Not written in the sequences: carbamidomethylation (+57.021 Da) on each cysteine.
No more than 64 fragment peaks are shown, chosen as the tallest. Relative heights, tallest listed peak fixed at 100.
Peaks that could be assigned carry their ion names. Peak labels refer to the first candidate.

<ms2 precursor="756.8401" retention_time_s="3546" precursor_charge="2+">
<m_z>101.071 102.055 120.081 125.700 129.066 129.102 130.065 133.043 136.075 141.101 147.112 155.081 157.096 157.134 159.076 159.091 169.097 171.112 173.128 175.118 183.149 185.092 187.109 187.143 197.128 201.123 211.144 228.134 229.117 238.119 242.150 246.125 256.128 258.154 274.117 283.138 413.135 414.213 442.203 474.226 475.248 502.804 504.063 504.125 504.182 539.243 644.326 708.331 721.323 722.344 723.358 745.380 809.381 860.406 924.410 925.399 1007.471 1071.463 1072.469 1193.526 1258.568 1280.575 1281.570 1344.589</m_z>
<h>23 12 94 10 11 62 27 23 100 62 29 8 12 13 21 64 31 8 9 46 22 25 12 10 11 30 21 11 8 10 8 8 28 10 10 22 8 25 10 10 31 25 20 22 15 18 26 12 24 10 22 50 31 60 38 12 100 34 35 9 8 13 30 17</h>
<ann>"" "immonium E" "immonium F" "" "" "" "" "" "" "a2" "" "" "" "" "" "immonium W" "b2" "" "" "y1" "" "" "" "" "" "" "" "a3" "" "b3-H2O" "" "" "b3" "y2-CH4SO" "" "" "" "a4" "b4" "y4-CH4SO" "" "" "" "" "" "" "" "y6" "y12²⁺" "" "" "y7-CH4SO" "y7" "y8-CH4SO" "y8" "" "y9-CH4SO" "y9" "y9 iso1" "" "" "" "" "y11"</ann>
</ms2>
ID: APSWFDTGLSEM[+15.9949]R
Chance of being right: 99%
PTMs: oxidation on M12
Precursor mass error: -3.9 ppm
Intensity explained: 50%
Cleavages seen: 8 of 12
Source protein: Alpha-crystallin B chain (CRYAB, P02511)

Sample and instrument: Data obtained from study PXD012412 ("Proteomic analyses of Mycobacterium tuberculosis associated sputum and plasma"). Organisms in this study: Mycobacterium tuberculosis and Homo sapiens. Recorded for this sample: extract: FASP tryptic digest. Protein digestion was performed with trypsin. MS/MS on Q Exactive, fragmentation by HCD.